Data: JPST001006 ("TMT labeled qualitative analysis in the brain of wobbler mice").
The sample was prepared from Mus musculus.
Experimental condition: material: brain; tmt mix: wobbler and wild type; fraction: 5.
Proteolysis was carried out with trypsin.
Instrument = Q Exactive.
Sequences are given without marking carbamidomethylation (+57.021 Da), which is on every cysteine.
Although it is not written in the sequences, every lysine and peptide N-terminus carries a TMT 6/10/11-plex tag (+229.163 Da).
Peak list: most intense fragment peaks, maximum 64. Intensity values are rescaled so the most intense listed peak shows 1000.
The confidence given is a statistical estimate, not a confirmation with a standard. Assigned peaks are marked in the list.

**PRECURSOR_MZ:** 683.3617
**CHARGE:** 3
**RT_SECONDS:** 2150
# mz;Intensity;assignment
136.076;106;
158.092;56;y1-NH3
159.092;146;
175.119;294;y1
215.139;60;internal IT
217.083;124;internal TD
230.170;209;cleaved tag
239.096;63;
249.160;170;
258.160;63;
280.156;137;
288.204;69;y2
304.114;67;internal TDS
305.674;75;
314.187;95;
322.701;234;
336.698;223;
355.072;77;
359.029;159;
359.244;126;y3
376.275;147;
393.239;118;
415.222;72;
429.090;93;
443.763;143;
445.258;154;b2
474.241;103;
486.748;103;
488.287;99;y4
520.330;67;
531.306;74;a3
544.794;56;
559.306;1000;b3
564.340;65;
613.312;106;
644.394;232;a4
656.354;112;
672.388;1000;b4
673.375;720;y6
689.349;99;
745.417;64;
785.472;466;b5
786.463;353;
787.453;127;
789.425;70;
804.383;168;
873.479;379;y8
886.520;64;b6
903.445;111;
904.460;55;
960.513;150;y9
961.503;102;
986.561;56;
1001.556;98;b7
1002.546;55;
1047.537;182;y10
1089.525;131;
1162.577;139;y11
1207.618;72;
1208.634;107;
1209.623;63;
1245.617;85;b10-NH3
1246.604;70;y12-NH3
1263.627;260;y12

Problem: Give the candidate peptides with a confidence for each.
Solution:
1. SQNIITDSSSLNAEAIR (confidence 0.99)

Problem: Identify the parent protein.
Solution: Spectrin beta chain, non-erythrocytic 1 (Sptbn1, Q62261), residues 1548 to 1564.